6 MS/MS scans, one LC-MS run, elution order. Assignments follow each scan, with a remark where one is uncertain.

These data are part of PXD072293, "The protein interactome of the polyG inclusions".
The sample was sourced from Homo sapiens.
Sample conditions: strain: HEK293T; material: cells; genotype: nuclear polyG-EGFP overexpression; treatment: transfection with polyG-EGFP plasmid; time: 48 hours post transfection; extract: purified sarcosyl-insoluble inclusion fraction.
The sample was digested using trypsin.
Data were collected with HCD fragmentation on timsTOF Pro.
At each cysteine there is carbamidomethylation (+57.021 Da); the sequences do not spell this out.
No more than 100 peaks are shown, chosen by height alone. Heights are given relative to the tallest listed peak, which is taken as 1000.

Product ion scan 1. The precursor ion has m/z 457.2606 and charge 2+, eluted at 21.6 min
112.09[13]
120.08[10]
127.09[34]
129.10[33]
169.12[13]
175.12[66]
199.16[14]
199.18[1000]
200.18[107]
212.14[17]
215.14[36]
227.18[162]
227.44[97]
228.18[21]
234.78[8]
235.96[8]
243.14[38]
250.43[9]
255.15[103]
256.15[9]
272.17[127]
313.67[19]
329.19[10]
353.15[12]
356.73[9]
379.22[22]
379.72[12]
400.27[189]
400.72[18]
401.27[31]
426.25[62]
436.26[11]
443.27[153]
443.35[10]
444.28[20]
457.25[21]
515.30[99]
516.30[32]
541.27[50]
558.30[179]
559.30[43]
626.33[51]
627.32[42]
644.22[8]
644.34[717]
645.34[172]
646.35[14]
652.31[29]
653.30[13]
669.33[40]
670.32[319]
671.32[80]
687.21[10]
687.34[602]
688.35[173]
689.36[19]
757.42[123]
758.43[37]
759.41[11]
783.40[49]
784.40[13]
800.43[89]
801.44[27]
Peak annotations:
175.12	y1 +R
272.17	y2 +P
443.27	y3 +K(carb)
558.30	y4 +D
687.34	y5 +E
800.43	y6 +I
400.72	y6^2
227.18	b2 +LI
255.15	y2-17
426.25	y3-17
541.27	y4-17
669.33	y5-18
670.32	y5-17
783.40	y6-17
199.18	a2
215.14	internal IE-28
243.14	internal IE
112.09	imm R-17
200.18	a2 13C
228.18	b2 13C
256.15	y2-17 13C
444.28	y3 13C
559.30	y4 13C
671.32	y5-17 13C
688.35	y5 13C
784.40	y6-17 13C
801.44	y6 13C
Matches:
#1 LIEDK(carb)PR - 0.90
Mods: carbamylation on K5
Mass error: +4.1 ppm
Matched intensity: 65%
Backbone bonds with an ion: 6 of 6

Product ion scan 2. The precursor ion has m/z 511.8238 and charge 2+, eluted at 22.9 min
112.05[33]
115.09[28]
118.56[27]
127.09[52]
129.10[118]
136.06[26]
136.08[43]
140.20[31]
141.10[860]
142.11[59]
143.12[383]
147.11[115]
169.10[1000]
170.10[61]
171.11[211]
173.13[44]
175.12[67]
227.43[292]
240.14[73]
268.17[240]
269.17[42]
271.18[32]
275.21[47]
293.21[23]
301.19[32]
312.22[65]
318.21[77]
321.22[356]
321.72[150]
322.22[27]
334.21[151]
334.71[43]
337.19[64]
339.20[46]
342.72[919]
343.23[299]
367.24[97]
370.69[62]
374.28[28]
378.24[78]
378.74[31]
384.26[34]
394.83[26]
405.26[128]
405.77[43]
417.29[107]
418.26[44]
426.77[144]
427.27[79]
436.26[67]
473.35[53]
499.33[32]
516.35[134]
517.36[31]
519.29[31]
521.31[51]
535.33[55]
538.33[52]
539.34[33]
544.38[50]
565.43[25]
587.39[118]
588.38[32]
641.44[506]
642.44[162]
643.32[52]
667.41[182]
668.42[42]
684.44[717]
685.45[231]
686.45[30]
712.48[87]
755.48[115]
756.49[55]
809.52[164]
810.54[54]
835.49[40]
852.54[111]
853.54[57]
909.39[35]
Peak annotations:
147.11	y1 +K
318.21	y2 +K(carb)
417.29	y3 +V
516.35	y4 +V
587.39	y5 +A
684.44	y6 +P
342.72	y6^2
755.48	y7 +A
378.24	y7^2
852.54	y8 +P
426.77	y8^2
171.11	b2 +VA
268.17	b3 +P
339.20	b4 +A
436.26	b5 +P
129.10	y1-18
301.19	y2-17
499.33	y4-17
667.41	y6-17
334.21	y6-17^2
835.49	y8-17
418.26	y8-17^2
143.12	a2
141.10	internal AP-28
169.10	internal AP
240.14	internal APA
271.18	internal VK(carb)
337.19	internal APAP
367.24	internal PAVV
538.33	internal PAVVK(carb)
142.11	internal AP-28 13C
170.10	internal AP 13C
269.17	b3 13C
334.71	y6-17^2 13C
343.23	y6^2 13C
378.74	y7^2 13C
427.27	y8^2 13C
539.34	internal PAVVK(carb) 13C
588.38	y5 13C
668.42	y6-17 13C
685.45	y6 13C
686.45	y6 13C2
756.49	y7 13C
853.54	y8 13C
Matches:
#1 VAPAPAVVK(carb)K - 0.90
Mods: carbamylation on K9
Mass error: +4.5 ppm
Matched intensity: 71%
Backbone bonds with an ion: 8 of 9

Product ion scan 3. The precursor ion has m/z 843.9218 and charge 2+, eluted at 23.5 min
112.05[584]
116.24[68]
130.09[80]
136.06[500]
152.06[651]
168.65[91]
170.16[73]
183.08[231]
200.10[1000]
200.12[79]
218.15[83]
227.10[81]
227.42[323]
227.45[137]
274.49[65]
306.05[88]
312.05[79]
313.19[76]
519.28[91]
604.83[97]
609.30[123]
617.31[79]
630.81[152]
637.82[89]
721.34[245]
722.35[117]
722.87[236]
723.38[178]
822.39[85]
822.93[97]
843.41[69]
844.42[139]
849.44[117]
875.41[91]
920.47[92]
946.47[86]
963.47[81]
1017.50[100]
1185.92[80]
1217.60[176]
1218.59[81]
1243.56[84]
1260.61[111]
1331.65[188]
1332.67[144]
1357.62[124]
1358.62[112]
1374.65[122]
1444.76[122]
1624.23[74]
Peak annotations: no assignments
Matches: no peptide assigned

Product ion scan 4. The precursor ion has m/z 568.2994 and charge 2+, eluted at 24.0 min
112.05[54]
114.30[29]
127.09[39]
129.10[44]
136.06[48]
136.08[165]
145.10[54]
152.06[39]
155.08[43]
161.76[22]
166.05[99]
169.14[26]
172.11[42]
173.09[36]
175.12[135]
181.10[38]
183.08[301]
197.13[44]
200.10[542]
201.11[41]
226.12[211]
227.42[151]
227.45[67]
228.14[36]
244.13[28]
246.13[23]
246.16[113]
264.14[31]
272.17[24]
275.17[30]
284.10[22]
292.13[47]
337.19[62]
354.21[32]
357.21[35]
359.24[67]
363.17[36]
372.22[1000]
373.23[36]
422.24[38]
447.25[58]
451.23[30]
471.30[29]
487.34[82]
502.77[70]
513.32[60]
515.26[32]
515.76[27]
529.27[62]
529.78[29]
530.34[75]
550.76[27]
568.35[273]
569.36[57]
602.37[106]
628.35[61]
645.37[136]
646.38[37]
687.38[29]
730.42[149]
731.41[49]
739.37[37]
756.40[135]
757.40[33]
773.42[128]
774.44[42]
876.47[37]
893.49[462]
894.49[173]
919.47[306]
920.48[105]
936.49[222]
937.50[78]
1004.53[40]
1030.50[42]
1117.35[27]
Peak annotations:
175.12	y1 +R
246.16	y2 +A
359.24	y3 +L
530.34	y4 +K(carb)
645.37	y5 +D
773.42	y6 +Q
936.49	y7 +Y
200.10	b2 +AQ
363.17	b3 +Y
513.32	y4-17
628.35	y5-17
756.40	y6-17
919.47	y7-17
183.08	b2-17
172.11	a2
136.08	imm Y
201.11	b2 13C
646.38	y5 13C
920.48	y7-17 13C
937.50	y7 13C
Matches:
#1 AQYQDK(carb)LAR - 0.90
Mods: carbamylation on K6
Mass error: +5.3 ppm
Matched intensity: 38%
Backbone bonds with an ion: 7 of 8

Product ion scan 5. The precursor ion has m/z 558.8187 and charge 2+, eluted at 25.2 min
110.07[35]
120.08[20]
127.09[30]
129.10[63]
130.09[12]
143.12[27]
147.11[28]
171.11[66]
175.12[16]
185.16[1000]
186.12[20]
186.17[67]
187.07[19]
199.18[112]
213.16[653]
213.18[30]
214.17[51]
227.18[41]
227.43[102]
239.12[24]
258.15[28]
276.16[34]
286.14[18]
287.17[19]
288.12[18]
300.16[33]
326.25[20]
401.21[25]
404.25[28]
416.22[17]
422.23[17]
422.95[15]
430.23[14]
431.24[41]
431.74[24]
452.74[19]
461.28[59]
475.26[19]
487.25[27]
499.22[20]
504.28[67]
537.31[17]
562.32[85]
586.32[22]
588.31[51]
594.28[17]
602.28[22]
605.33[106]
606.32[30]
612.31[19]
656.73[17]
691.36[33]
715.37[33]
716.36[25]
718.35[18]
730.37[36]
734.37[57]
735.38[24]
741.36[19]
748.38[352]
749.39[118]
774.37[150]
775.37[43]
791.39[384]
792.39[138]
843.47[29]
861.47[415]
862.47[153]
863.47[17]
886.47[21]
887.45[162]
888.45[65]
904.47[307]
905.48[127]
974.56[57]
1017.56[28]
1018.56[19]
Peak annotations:
147.11	y1 +K
276.16	y2 +E
504.28	y4 +GK(carb)
605.33	y5 +T
734.37	y6 +E
791.39	y7 +G
904.47	y8 +L
452.74	y8^2
1017.56	y9 +L
213.16	b2 +VL
326.25	b3 +L
129.10	y1-18
130.09	y1-17
258.15	y2-18
430.23	y3-17
487.25	y4-17
588.31	y5-17
774.37	y7-17
886.47	y8-18
887.45	y8-17
185.16	a2
143.12	internal LG-28
171.11	internal LG
187.07	internal GE
199.18	internal LL-28
227.18	internal LL
288.12	internal GET
300.16	internal LGE
401.21	internal LGET
186.17	a2 13C
214.17	b2 13C
606.32	y5 13C
735.38	y6 13C
775.37	y7-17 13C
792.39	y7 13C
888.45	y8-17 13C
905.48	y8 13C
1018.56	y9 13C
Matches:
#1 VLLGETGK(carb)EK - 0.85
#2 another sequence or form - 0.15
Mods: carbamylation on K8
Mass error: +3.8 ppm
Matched intensity: 67%
Backbone bonds with an ion: 8 of 9

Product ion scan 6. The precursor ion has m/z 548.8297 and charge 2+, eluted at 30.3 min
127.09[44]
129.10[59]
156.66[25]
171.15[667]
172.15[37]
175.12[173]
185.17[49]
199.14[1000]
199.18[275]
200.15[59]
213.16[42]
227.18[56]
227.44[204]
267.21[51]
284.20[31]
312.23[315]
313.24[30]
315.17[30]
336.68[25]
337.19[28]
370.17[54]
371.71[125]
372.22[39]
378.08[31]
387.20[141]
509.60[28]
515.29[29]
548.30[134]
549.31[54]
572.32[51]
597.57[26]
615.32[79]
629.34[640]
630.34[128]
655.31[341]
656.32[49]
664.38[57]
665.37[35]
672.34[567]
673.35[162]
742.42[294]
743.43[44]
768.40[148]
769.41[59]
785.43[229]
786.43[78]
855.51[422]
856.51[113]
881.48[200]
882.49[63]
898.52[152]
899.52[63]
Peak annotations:
175.12	y1 +R
387.20	y3 +PD
615.32	y5 +GK(carb)
672.34	y6 +G
336.68	y6^2
785.43	y7 +I
898.52	y8 +L
199.14	b2 +VV
312.23	b3 +L
370.17	y3-17
655.31	y6-17
768.40	y7-17
881.48	y8-17
171.15	a2
185.17	internal VL-28
213.16	internal VL
284.20	internal LIG
172.15	a2 13C
200.15	b2 13C
656.32	y6-17 13C
673.35	y6 13C
769.41	y7-17 13C
786.43	y7 13C
882.49	y8-17 13C
899.52	y8 13C
Matches:
#1 VVLIGGK(carb)PDR - 0.70
#2 another sequence or form - 0.30